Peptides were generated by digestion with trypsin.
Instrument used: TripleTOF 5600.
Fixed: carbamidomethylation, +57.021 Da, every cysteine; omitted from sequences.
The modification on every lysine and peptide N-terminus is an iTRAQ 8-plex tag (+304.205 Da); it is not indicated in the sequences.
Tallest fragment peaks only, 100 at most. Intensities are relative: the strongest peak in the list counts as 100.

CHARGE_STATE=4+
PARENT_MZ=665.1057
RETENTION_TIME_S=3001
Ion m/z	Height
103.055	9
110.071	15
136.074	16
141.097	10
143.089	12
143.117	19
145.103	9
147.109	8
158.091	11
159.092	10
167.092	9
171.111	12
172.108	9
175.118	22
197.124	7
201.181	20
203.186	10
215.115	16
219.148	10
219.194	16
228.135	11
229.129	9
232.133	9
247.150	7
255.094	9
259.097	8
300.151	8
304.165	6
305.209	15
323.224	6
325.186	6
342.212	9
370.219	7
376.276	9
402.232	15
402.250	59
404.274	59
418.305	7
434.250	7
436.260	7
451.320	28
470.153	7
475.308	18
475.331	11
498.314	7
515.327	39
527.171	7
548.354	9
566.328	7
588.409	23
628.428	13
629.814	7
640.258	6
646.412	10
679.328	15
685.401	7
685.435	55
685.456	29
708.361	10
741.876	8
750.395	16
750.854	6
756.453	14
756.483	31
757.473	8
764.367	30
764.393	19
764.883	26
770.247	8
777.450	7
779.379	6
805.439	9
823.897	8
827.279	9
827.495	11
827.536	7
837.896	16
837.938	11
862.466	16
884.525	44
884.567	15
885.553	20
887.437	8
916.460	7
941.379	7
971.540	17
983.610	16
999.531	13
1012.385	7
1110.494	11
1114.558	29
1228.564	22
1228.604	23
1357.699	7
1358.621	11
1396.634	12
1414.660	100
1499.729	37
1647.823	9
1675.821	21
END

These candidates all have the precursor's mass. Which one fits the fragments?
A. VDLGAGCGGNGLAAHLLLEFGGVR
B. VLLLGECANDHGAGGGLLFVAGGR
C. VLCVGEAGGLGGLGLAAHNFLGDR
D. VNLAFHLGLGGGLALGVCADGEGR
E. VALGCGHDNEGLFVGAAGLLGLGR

The answer is VALGCGHDNEGLFVGAAGLLGLGR, option E.

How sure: almost certain
Fragment matches: 110.071 [imm H]; 143.117 [internal LG-CO]; 158.091 [y1-NH3]; 171.111 [internal LG]; 175.118 [y1]; 215.115 [y2-NH3]; 228.135 [internal VGA]; 304.165 [internal FVG]; 305.209 [cleaved tag]; 402.250 [y4]; 404.274 [b1]; 434.250 [y10-NH3++]; 515.327 [y5]; 588.409 [b3]; 679.328 [b10++]; 685.435 [y7]; 756.483 [y8]; 764.367 [b12++]; 805.439 [b5]; 827.495 [y9]; 862.466 [b6]; 884.525 [y10]; 887.437 [b14++]; 971.540 [a7]; 983.610 [y11]; 999.531 [b7]; 1114.558 [b8]; 1228.604 [b9]; 1396.634 [b11-H2O]; 1414.660 [b11]